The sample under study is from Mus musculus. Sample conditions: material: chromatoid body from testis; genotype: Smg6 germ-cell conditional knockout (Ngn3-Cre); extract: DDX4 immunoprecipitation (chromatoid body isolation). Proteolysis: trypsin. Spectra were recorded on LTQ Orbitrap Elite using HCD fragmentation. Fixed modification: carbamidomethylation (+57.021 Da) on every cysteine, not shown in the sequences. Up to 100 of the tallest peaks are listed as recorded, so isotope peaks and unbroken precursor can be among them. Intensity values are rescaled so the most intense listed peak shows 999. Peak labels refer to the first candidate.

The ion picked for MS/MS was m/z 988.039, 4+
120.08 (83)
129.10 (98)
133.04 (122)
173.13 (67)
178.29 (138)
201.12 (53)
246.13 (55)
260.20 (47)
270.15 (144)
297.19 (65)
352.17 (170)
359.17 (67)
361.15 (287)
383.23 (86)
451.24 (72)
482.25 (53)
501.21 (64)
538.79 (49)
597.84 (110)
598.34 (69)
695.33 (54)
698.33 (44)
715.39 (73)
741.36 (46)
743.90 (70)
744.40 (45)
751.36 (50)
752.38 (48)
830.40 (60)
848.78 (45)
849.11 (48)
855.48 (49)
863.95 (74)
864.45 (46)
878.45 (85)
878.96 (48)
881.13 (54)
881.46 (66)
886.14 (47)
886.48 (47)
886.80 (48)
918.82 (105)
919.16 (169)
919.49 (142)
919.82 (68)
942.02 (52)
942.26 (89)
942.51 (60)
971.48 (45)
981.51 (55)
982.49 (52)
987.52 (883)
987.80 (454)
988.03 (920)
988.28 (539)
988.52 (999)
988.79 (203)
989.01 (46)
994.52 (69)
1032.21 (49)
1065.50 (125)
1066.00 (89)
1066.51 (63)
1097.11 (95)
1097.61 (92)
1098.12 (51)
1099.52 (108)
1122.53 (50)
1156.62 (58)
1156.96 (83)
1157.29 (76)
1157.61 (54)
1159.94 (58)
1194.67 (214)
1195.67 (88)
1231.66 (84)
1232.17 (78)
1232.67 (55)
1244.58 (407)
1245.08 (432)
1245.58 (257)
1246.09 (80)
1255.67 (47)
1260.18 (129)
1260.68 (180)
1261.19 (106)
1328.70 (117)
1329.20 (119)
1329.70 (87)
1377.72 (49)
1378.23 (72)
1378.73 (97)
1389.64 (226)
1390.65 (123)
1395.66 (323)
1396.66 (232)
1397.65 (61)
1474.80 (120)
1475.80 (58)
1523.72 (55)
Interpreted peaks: 260.20 y2 +LK, 855.48 y8, 1097.11 y19++, 1231.66 y22++ +PGD, 1260.18 y23++ +G, 1328.70 y24++ +H, 886.14 y24+++, 1156.62 y32+++, 270.15 b6++, 982.49 b10, 1194.67 b12 +LV, 597.84 b12++, 994.52 b28+++, 1032.21 b29+++ +L, 1159.94 b33+++, 129.10 y1-H2O, 878.45 b9-NH3, 988.03 p++++, 297.19 internal PAK, 598.34 b12++ M+1, 886.48 y24+++ M+1, 988.28 p++++ M+1, 988.52 p++++ M+2, 1097.61 y19++ M+1, 1098.12 y19++ M+2, 1156.96 y32+++ M+1, 1157.29 y32+++ M+2, 1195.67 b12 M+1, 1232.17 y22++ M+1, 1232.67 y22++ M+2, 1260.68 y23++ M+1, 1261.19 y23++ M+2, 1329.20 y24++ M+1, 1329.70 y24++ M+2
ID: (+43.01)-AAPAKGENLSLVVHGPGDIRLENYPIPELGPNDVLLK
Conf.: very low, 30%
Not ruled out: none found
Measured neutral mass: 3948.127 Da